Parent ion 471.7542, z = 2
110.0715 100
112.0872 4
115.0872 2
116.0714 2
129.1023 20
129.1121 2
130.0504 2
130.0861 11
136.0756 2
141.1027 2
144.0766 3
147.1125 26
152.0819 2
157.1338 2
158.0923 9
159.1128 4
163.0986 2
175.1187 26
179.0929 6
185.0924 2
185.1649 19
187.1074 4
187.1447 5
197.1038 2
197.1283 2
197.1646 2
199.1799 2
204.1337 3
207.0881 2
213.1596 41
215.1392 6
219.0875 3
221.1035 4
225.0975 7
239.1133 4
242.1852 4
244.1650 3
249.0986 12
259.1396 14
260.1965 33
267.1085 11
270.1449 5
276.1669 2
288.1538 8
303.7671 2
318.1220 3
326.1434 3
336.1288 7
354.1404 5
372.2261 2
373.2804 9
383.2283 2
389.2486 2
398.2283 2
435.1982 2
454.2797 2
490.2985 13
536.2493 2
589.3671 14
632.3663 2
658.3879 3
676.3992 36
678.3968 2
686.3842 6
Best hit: (+42.01)-SHSVTITR, 99%
Modified residues: acetylation on the N-terminus; Molecular formula: C39H67N13O14; Precursor mass error: +0.9 ppm; Intensity explained: 59%; Bonds covered: 7 of 7; Protein match: LD04844p (Dmel\CG1572, Q9VYX8); Protein's organism: Drosophila melanogaster; Precursor neutral mass: 941.494 Da; Order taken from the database: none
Peak assignments:
m/z 110.07: Imm-H
m/z 112.09: Imm-R-NH3
m/z 129.11: Imm-R
m/z 130.05: b1
m/z 158.09: y1-NH3
m/z 159.11: internal SV-CO
m/z 175.12: y1
m/z 187.11: internal SV
m/z 187.14: internal TI-CO
m/z 197.10: internal HS-CO
m/z 197.13: internal TI-H2O
m/z 207.09: internal HS-H2O
m/z 215.14: internal TI
m/z 225.10: internal HS
m/z 239.11: a2
m/z 249.10: b2-H2O
m/z 259.14: y2-NH3
m/z 267.11: b2
m/z 270.14: internal SVT-H2O
m/z 276.17: y2
m/z 288.15: internal SVT
m/z 326.14: a3
m/z 336.13: b3-H2O
m/z 354.14: b3
m/z 372.23: y3-NH3
m/z 389.25: y3
m/z 398.23: y7-H2O^2+
m/z 435.20: b4-H2O
m/z 490.30: y4
m/z 536.25: b5-H2O
m/z 589.37: y5
m/z 658.39: y6-H2O
m/z 676.40: y6

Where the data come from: The sample was taken from Drosophila melanogaster. Sample conditions: extract: affinity pull-down. Digested with trypsin. Instrument: Q Exactive; fragmentation: HCD.